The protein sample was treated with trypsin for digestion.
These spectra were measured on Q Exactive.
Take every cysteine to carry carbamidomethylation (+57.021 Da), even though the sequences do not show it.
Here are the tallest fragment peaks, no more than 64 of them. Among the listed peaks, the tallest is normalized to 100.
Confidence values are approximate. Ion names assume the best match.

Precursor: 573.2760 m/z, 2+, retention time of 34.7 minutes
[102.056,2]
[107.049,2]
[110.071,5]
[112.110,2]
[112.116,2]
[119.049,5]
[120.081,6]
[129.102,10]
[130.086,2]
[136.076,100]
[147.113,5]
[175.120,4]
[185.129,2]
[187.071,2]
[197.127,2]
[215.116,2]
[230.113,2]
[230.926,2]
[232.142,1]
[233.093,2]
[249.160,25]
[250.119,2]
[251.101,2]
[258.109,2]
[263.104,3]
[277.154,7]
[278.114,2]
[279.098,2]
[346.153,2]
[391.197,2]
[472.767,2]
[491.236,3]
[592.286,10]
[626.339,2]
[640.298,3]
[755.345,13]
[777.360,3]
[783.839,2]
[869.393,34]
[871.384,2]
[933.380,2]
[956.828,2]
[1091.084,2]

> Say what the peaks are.
175.120 = y(1)+ | 232.142 = y(2)+ | 491.236 = y(4)+ | 592.286 = y(5)+ | 755.345 = y(6)+ | 869.393 = y(7)+ | 277.154 = b(2)+ | 391.197 = b(3)+ | 215.116 = y(2)-NH3+ | 346.153 = y(3)-NH3+ | 249.160 = a(2)+ | 230.113 = internal TQ | 250.119 = internal NY-CO | 278.114 = internal NY | 136.076 = Y immonium

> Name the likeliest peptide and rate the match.
YLNYTQMGR, 99%

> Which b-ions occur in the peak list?
b2 and b3.

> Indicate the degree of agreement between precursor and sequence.
From the calculated m/z, 573.2740, an error of +3.4 ppm follows.

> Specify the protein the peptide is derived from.
ABC transporter ATP-binding protein/permease (TPE_2324, S6A1M6, Treponema pedis), residues 244 to 252.